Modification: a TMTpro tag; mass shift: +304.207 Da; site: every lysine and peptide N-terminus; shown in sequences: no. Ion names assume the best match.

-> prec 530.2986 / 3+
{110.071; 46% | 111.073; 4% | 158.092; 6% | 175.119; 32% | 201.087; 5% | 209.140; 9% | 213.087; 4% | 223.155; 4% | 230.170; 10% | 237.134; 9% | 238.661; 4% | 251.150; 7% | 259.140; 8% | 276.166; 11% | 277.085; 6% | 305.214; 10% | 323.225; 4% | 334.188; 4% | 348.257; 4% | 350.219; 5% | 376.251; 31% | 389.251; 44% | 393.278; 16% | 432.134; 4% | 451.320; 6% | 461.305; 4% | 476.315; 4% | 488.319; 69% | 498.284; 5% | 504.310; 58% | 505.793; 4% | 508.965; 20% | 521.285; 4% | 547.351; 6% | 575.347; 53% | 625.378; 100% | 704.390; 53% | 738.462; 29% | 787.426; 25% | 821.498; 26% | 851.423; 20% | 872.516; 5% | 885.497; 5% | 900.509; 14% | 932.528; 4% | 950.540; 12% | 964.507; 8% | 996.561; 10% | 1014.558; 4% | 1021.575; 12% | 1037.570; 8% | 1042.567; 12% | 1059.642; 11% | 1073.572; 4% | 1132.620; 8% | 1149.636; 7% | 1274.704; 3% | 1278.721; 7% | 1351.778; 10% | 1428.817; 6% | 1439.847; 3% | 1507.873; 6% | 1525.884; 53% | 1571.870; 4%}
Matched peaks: 175.12 y1 +R, 276.17 y2 +T, 389.25 y3 +L, 488.32 y4 +V, 625.38 y5 +H, 738.46 y6 +L, 885.50 y7 +M(+15.99), 376.25 b1 +A, 504.31 b2 +Q, 575.35 b3 +A, 704.39 b4 +E, 851.42 b5 +M(+15.99), 964.51 b6 +L, 158.09 y1-NH3, 259.14 y2-NH3, 821.50 y7-CH4SO, 950.54 y8-CH4SO, 1021.58 y9-CH4SO, 1149.64 y10-CH4SO, 787.43 b5-CH4SO, 900.51 b6-CH4SO, 1037.57 b7-CH4SO, 348.26 a1, 476.32 a2, 547.35 a3, 508.97 precursor-CH4SO³⁺, 201.09 int. AE, 209.14 int. HV-CO, 223.16 int. LH-CO, 237.13 int. HV, 251.15 int. LH, 277.09 int. EM(+15.99), 350.22 int. LHV, 110.07 immonium H, 305.21 cleaved tag, 111.07 immonium H M+1
Candidates, best first:
1. AQAEM(+15.99)LHVLTR [99%]
Precursor mass error: +0.8 ppm | Matched intensity: 78% | Cleavages seen: 10 of 10 | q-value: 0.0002 | Protein match: Sphingomyelin phosphodiesterase 2 (Smpd2, O70572) | Order not shown by the fragments: none

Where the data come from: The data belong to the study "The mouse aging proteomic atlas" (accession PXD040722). Taxon: Mus musculus. Enzymatic digestion was performed using trypsin. The mass spectrometer used for acquisition was Orbitrap Fusion Lumos.